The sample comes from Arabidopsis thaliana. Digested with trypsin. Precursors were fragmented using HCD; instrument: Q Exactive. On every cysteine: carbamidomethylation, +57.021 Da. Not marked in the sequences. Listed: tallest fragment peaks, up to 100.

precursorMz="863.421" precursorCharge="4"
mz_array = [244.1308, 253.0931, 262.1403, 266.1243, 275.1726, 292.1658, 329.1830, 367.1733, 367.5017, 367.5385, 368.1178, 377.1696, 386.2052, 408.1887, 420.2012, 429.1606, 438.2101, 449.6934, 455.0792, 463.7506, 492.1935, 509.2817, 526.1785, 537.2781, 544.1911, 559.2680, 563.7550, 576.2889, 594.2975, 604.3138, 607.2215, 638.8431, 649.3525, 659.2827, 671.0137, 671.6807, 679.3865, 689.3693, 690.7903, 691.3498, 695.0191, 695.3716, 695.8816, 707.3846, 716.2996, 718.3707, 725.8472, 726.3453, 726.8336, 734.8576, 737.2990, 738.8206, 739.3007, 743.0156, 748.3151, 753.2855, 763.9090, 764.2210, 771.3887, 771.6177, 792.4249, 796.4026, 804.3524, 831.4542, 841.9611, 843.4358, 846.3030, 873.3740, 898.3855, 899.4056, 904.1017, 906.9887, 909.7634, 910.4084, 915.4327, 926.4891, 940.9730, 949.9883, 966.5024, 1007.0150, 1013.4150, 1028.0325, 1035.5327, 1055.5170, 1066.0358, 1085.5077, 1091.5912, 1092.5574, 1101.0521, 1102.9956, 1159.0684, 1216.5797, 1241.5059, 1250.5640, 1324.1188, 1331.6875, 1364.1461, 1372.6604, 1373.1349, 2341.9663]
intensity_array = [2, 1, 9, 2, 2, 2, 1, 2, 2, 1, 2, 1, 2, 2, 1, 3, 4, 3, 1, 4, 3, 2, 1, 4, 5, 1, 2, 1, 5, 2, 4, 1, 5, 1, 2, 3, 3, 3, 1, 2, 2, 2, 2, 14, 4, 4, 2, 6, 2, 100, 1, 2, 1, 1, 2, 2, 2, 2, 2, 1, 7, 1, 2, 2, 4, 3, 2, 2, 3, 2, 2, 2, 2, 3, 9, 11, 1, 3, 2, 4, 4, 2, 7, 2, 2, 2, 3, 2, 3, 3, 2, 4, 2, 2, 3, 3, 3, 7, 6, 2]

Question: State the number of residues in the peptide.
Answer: 35 residues.

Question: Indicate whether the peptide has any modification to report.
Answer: No modifications to list.

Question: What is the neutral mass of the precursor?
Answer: Take the m/z, subtract 1.00728, multiply what remains by 4, and you get 3449.655 Da.

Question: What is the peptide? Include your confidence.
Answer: AHGTAVGLPSEDDMGNSEVGHNALGAGRIYAQGAK (prob. 99%)

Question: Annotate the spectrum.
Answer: 266.12 b3, 275.17 y3, 329.18 int GTAV, 367.17 b4, 386.21 y4-NH3, 420.20 b5-H2O, 429.16 int PSED, 438.21 b5, 509.28 y10-NH3²⁺, 537.28 b6, 544.19 int PSEDD, 559.27 b12-H2O²⁺, 576.29 b7-H2O, 594.30 b7, 671.68 y20³⁺, 679.39 a8, 689.37 b8-H2O, 695.37 y14²⁺, 707.38 b8, 763.91 y15²⁺, 792.42 y16²⁺, 841.96 y17²⁺, 915.43 y27³⁺, 949.99 y19²⁺, 1007.02 y20²⁺, 1035.53 y21²⁺, 1091.59 y11, 1101.05 y22²⁺, 1250.56 b13, 1324.12 y26²⁺, 1364.15 y27-NH3²⁺, 1372.66 y27²⁺

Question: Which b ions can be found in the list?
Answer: b3, b4, b5, b6, b7, b8 and b13.

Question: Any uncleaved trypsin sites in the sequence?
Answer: 1; cleavage was missed after R28.

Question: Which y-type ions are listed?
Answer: y3, y11, y14, y15, y16, y17, y19, y20, y21, y22, y26 and y27.